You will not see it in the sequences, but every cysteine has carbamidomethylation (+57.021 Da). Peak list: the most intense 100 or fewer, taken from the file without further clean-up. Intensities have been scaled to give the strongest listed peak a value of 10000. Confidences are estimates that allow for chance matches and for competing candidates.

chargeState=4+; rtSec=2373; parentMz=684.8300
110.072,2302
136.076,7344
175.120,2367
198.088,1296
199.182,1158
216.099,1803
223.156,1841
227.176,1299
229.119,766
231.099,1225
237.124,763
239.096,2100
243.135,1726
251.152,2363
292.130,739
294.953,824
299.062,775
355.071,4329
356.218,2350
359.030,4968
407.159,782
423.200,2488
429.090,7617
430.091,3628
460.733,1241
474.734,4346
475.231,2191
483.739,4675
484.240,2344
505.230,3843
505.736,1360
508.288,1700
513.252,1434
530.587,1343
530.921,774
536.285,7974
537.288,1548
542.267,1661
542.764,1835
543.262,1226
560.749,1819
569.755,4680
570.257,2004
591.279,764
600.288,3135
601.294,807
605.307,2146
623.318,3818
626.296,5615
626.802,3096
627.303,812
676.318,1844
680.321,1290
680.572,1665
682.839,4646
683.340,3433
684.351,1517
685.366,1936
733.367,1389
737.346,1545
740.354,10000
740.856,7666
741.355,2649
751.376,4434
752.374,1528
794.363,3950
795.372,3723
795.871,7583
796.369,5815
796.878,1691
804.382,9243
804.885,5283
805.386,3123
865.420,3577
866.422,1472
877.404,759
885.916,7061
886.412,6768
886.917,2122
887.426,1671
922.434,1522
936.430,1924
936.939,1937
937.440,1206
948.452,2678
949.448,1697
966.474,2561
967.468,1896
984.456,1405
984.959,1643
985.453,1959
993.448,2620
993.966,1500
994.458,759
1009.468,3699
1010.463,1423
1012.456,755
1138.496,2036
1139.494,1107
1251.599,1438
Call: HLDGLSQNTYQDLLESQGHSNSHR 0.90
Formula: C113H174N38O42; Backbone bonds with an ion: 19 of 23; Protein's organism: Homo sapiens; Measured neutral mass: 2735.291 Da; Order not shown by the fragments: H1-L2, D3-G4, N21-H23
Fragment ions: 110.072 imm H, 136.076 imm Y, 175.120 y1, 198.088 internal SQ-H2O, 199.182 internal LL-CO, 216.099 internal SQ, 223.156 a2, 227.176 internal LL, 229.119 internal LD, 243.135 internal LE, 251.152 b2, 292.130 internal YQ, 356.218 internal LLE, 407.159 internal YQD, 423.200 b4, 474.734 b9-H2O²⁺, 475.231 b9-H2O²⁺ isotope, 483.739 b9²⁺, 484.240 b9²⁺ isotope, 505.230 y9²⁺, 505.736 y9²⁺ isotope, 508.288 a5, 513.252 y4, 536.285 b5, 537.288 b5 isotope, 560.749 y10-H2O²⁺, 569.755 y10²⁺, 570.257 y10²⁺ isotope, 600.288 y5, 601.294 y5 isotope, 605.307 b6-H2O, 623.318 b6, 626.296 y11²⁺, 626.802 y11²⁺ isotope, 627.303 y11²⁺ 2nd isotope, 680.321 precursor-H2O⁴⁺, 680.572 precursor-NH3⁴⁺, 682.839 y12²⁺, 683.340 y12²⁺ isotope, 733.367 b7-H2O, 737.346 y6, 740.354 y13²⁺, 740.856 y13²⁺ isotope, 741.355 y13²⁺ 2nd isotope, 751.376 b7, 752.374 b7 isotope, 794.363 y7, 795.372 y7 isotope, 795.871 y14-NH3²⁺, 796.369 y14-NH3²⁺ isotope, 796.878 y14-NH3²⁺ 2nd isotope, 804.382 y14²⁺, 804.885 y14²⁺ isotope, 805.386 y14²⁺ 2nd isotope, 865.420 b8, 866.422 b8 isotope, 877.404 y15-NH3²⁺, 885.916 y15²⁺, 886.412 y15²⁺ isotope, 886.917 y15²⁺ 2nd isotope, 887.426 y15²⁺ 3rd isotope, 922.434 y8, 936.430 y16²⁺, 936.939 y16²⁺ isotope, 937.440 y16²⁺ 2nd isotope, 948.452 b9-H2O, 949.448 b9-H2O isotope, 966.474 b9, 984.456 y17-H2O²⁺, 984.959 y17-H2O²⁺ isotope, 985.453 y17-H2O²⁺ 2nd isotope, 1009.468 y9, 1010.463 y9 isotope, 1138.496 y10, 1139.494 y10 isotope, 1251.599 y11

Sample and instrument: The sample material stems from Homo sapiens. Digestion enzyme: trypsin. Tandem mass spectra were obtained by HCD.